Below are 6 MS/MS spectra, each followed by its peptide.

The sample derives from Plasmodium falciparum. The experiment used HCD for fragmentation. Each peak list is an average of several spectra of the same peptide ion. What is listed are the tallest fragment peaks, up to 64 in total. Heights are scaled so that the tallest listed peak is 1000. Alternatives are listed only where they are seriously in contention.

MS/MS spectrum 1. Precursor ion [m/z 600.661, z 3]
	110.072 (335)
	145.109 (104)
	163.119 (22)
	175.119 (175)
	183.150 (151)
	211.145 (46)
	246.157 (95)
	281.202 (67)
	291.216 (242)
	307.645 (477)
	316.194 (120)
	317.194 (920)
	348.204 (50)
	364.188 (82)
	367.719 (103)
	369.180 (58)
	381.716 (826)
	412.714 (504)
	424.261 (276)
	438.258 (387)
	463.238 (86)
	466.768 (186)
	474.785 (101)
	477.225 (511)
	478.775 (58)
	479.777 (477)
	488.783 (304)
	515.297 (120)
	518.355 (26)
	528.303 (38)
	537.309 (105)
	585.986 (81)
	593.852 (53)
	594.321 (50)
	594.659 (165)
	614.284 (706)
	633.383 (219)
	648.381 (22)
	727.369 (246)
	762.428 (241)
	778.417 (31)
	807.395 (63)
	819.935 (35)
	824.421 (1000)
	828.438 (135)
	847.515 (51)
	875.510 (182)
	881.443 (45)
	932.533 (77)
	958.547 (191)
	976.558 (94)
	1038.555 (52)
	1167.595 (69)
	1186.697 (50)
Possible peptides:
* [+144.1021]-TK[+144.1021]DELTPLHC[+57.0215]AAR (0.99)
PTMs: an iTRAQ 4-plex tag on the N-terminus, an iTRAQ 4-plex tag on K2 and carbamidomethylation on C10
Share of listed intensity explained: 83%
Fragment assignments: {"immonium H": 110.072, "tag ion": 145.109, "y1": 175.119, "PL-CO internal": 183.150, "PL internal": 211.145, "b1": 246.157, "y5 2+": 307.645, "y3": 317.194, "PLH internal": 348.204, "y6 2+": 364.188, "b4 2+": 381.716, "y7 2+": 412.714, "b5 2+": 438.258, "y8 2+": 463.238, "y4": 477.225, "b6-H2O 2+": 479.777, "b6 2+": 488.783, "b2": 518.355, "b7-H2O 2+": 528.303, "b7 2+": 537.309, "b8 2+": 593.852, "precursor-H2O 3+": 594.659, "y5": 614.284, "b3": 633.383, "y6": 727.369, "b4": 762.428, "y7-NH3": 807.395, "y7": 824.421, "a5": 847.515, "b5": 875.510, "b6-H2O": 958.547, "b6": 976.558, "y9": 1038.555, "y10": 1167.595, "b8": 1186.697}

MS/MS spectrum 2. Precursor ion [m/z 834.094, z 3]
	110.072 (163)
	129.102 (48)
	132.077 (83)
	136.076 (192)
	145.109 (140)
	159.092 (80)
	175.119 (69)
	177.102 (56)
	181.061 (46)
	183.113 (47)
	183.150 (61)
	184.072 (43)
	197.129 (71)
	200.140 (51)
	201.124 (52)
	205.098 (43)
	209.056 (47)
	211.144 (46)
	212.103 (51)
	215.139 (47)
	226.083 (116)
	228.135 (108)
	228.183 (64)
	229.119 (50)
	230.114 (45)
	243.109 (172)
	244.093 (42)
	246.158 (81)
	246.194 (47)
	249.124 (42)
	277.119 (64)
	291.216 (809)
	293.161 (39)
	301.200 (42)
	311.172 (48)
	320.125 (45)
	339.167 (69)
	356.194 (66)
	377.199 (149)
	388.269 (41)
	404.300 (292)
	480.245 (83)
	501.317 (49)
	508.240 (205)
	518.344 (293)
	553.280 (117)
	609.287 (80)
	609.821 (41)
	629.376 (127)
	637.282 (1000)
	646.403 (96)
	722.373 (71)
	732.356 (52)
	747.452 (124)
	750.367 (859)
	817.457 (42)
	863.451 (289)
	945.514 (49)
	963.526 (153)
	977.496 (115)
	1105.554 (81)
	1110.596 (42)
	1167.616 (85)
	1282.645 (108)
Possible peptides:
* [+144.1021]-TMMELLNQLDGFESTQNIK[+144.1021] (0.99)
PTMs: an iTRAQ 4-plex tag on the N-terminus and an iTRAQ 4-plex tag on K19
Share of listed intensity explained: 79%
Fragment assignments: {"tag ion": 145.109, "GF-CO internal": 177.102, "LN-CO internal": 200.140, "LD-CO internal": 201.124, "GF internal": 205.098, "TQ-H2O internal": 212.103, "LN internal": 228.135, "LD internal": 229.119, "TQ internal": 230.114, "NQ internal": 243.109, "b1": 246.158, "FE-CO internal": 249.124, "FE internal": 277.119, "y1": 291.216, "DGF internal": 320.125, "LNQ internal": 356.194, "b2": 377.199, "y2": 404.300, "a3": 480.245, "y3-NH3": 501.317, "b3": 508.240, "y3": 518.344, "a4": 609.287, "y4-NH3": 629.376, "b4": 637.282, "y4": 646.403, "a5": 722.373, "b5-H2O": 732.356, "y5": 747.452, "b5": 750.367, "y6-NH3": 817.457, "b6": 863.451, "y7-H2O": 945.514, "y7": 963.526, "b7": 977.496, "b8": 1105.554, "y8": 1110.596, "y9": 1167.616, "y10": 1282.645}

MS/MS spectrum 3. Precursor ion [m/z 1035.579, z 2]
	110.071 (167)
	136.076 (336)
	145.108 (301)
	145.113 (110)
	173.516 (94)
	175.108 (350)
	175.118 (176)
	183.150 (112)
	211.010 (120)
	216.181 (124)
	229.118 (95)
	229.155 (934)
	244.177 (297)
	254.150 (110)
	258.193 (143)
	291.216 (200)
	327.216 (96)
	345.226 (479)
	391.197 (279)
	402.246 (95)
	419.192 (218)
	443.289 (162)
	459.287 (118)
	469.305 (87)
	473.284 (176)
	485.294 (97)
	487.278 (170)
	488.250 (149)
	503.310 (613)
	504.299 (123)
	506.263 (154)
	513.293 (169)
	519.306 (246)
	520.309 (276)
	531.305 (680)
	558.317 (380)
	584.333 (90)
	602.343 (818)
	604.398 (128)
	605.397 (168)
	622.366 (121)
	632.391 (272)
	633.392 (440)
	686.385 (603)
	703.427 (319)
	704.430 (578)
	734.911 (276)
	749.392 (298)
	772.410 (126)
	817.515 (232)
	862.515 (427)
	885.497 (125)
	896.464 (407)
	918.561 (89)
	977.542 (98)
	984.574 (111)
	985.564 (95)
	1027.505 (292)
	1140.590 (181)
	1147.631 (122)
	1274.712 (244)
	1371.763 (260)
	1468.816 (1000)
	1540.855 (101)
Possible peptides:
* [+144.1021]-VTWAPPPSIDLTNFLVR (0.99)
PTMs: an iTRAQ 4-plex tag on the N-terminus
Share of listed intensity explained: 41%
Fragment assignments: {"tag ion": 145.108, "y1": 175.118, "a1": 216.181, "b1": 244.177, "b2-H2O": 327.216, "b2": 345.226, "a3": 503.310, "b3-H2O": 513.293, "b3": 531.305, "b4-H2O": 584.333, "b4": 602.343, "y12 2+": 686.385, "y13 2+": 734.911, "y7": 862.515, "y8": 977.542, "y11": 1274.712, "y12": 1371.763, "y13": 1468.816}

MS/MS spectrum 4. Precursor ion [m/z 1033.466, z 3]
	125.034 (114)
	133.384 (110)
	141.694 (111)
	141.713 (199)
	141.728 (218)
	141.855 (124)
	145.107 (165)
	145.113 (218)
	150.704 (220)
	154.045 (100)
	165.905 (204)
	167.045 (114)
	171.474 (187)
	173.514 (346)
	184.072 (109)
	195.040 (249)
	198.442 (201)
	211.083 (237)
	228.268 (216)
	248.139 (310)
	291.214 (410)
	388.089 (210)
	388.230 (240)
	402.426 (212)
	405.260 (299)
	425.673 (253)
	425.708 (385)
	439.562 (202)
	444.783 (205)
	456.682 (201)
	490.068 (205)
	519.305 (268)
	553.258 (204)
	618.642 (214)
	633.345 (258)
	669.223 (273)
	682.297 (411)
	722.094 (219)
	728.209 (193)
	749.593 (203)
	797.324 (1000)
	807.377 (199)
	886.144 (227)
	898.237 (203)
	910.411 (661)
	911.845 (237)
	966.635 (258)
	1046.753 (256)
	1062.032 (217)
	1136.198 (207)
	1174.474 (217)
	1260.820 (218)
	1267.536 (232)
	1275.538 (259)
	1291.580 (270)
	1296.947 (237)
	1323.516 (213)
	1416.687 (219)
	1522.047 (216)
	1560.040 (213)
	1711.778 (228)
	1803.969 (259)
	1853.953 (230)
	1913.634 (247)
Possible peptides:
* [+144.1021]-YMNEDITNNNNNINNNSNNNNNNK[+144.1021] (0.90)
PTMs: an iTRAQ 4-plex tag on the N-terminus and an iTRAQ 4-plex tag on K24
Share of listed intensity explained: 26%
Protein: Protein DOP1 homolog PFC0245c (PFC0245c, O97239)
Fragment assignments: {"tag ion": 145.107, "y1": 291.214, "y2-NH3": 388.230, "y2": 405.260, "y3": 519.305, "b3": 553.258, "y4": 633.345, "b4": 682.297, "b5": 797.324, "y13-H2O 2+": 807.377, "b6": 910.411}

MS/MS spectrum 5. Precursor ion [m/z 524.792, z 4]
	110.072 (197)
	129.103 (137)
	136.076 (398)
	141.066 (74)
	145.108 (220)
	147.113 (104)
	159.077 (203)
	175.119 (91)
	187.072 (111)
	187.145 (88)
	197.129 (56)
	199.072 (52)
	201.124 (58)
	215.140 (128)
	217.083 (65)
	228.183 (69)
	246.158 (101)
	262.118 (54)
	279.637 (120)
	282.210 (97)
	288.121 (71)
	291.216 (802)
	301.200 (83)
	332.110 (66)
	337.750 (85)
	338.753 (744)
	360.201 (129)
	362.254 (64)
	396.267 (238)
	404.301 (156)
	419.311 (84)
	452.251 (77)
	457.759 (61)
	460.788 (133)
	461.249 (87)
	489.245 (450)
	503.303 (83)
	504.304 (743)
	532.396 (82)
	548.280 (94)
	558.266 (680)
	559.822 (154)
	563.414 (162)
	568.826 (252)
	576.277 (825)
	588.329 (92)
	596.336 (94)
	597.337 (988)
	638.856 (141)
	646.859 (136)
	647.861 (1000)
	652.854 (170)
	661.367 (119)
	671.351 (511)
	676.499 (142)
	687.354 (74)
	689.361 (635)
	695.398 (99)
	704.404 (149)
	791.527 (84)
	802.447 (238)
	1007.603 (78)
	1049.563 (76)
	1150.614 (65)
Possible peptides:
* [+144.1021]-TNESLLTGESEDIK[+144.1021]K[+144.1021] (0.99)
PTMs: an iTRAQ 4-plex tag on the N-terminus, an iTRAQ 4-plex tag on K14 and an iTRAQ 4-plex tag on K15
Share of listed intensity explained: 81%
Protein: P-type sodium-transporting ATPase4 (ATP4, A0A143ZZK9)
Fragment assignments: {"TG-H2O internal": 141.066, "tag ion": 145.108, "TG internal": 159.077, "GE internal": 187.072, "LT-CO internal": 187.145, "LT-H2O internal": 197.129, "ES-H2O internal": 199.072, "SL internal": 201.124, "LT internal": 215.140, "ES internal": 217.083, "b1": 246.158, "y2 2+": 282.210, "TGE internal": 288.121, "y1": 291.216, "SED internal": 332.110, "y3 2+": 338.753, "b2": 360.201, "y4 2+": 396.267, "y5 2+": 460.788, "a3": 461.249, "b3": 489.245, "y6 2+": 504.304, "a4": 548.280, "b4-H2O": 558.266, "y7-H2O 2+": 559.822, "y2": 563.414, "y7 2+": 568.826, "b4": 576.277, "y8-H2O 2+": 588.329, "y8 2+": 597.337, "y9-H2O 2+": 638.856, "y9 2+": 647.861, "a5": 661.367, "b5-H2O": 671.351, "y3": 676.499, "b5": 689.361, "y10-H2O 2+": 695.398, "y10 2+": 704.404, "y4": 791.527, "b6": 802.447, "y6": 1007.603}

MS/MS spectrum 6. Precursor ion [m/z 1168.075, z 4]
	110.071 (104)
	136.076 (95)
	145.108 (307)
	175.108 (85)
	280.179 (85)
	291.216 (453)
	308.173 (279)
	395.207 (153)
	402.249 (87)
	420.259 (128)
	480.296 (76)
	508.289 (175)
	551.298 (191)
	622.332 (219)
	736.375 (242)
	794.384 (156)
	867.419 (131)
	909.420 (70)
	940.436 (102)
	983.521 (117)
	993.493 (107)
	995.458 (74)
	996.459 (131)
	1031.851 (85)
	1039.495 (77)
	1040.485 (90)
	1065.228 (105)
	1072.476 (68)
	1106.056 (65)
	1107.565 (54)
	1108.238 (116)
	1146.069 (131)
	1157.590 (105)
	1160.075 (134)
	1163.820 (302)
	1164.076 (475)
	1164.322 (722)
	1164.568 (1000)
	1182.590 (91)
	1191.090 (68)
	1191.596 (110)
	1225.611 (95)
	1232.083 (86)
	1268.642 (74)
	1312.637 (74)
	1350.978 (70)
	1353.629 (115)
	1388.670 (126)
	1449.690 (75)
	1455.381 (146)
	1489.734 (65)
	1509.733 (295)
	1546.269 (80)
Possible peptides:
* [+144.1021]-YSLNNMEENINILK[+144.1021]NEGDLVAQK[+144.1021]EEFEYDENMEK[+144.1021] (0.90)
PTMs: an iTRAQ 4-plex tag on the N-terminus, an iTRAQ 4-plex tag on K14, an iTRAQ 4-plex tag on K23 and an iTRAQ 4-plex tag on K34
Share of listed intensity explained: 66%
Fragment assignments: {"immonium Y": 136.076, "tag ion": 145.108, "a1": 280.179, "y1": 291.216, "b1": 308.173, "b2": 395.207, "y2-H2O": 402.249, "y2": 420.259, "a3": 480.296, "b3": 508.289, "y3": 551.298, "b4": 622.332, "b5": 736.375, "y5": 794.384, "b6": 867.419, "y6": 909.420, "y13-NH3 2+": 995.458, "b7": 996.459, "y14 2+": 1039.495, "y7": 1072.476, "precursor-NH3 4+": 1163.820, "precursor-NH3 4+ isotope": 1164.076, "precursor-NH3 4+ 2nd isotope": 1164.322, "precursor-NH3 4+ 3rd isotope": 1164.568}